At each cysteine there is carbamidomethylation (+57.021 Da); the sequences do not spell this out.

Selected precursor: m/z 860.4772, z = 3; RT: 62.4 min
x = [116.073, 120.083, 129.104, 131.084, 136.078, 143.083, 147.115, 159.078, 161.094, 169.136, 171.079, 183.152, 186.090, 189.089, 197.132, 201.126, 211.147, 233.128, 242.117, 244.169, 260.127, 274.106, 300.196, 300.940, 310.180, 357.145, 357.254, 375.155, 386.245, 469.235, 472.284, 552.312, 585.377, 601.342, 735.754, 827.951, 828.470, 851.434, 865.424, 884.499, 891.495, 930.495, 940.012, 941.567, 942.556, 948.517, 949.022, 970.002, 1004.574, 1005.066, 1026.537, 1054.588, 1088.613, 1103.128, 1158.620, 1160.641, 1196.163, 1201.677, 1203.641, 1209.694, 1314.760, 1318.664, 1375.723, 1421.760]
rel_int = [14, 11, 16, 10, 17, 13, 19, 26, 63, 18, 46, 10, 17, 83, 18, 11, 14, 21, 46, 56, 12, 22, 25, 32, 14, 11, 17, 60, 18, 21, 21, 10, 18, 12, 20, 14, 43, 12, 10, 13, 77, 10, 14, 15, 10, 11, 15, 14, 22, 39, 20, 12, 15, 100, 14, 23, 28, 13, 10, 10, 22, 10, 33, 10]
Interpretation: TSADPVLQIAAHEEIIPLEELYK
Confidence: 0.90
Alternative assignments: -
Mods: none | Precursor error: +22.0 ppm | Share of listed intensity explained: 61% | Protein: Phosphopentomutase (deoB, A0AAW9K3T7) | Location: 151-173 | Organism: Carnobacterium maltaromaticum | Neutral mass: 2578.410 Da | Termini: one end was not made by the enzyme | Order not fixed by the main ion series: T1-S2, P5-V6, A10-I15, P17-E19, E20-L21
Labelled peaks: 129.104: y1-H2O; 131.084: internal-SA-CO; 136.078: imm(Y); 143.083: internal-AA; 147.115: y1; 159.078: internal-SA; 161.094: a2; 169.136: internal-PV-CO; 171.079: b2-H2O; 183.152: internal-IP-CO; 189.089: b2; 197.132: internal-PV; 211.147: internal-IP; 242.117: b3-H2O; 260.127: b3; 274.106: internal-SAD; 310.180: y2; 357.145: b4-H2O; 375.155: b4; 469.235: internal-PLEE; 552.312: y4; 827.951: y14^2; 884.499: y15^2; 891.495: y7; 940.012: y16-NH3^2; 948.517: y16^2; 949.022: y16^2 iso1; 1004.574: y8; 1005.066: y17^2; 1103.128: y19^2; 1160.641: y20^2; 1196.163: y21^2

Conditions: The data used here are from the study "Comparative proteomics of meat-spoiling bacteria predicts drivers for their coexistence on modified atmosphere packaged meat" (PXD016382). The sample: material: bacterial cells; medium: meat simulation medium; time: exponential growth phase. Digestion: trypsin. Setup: Q Exactive HF-X, HCD.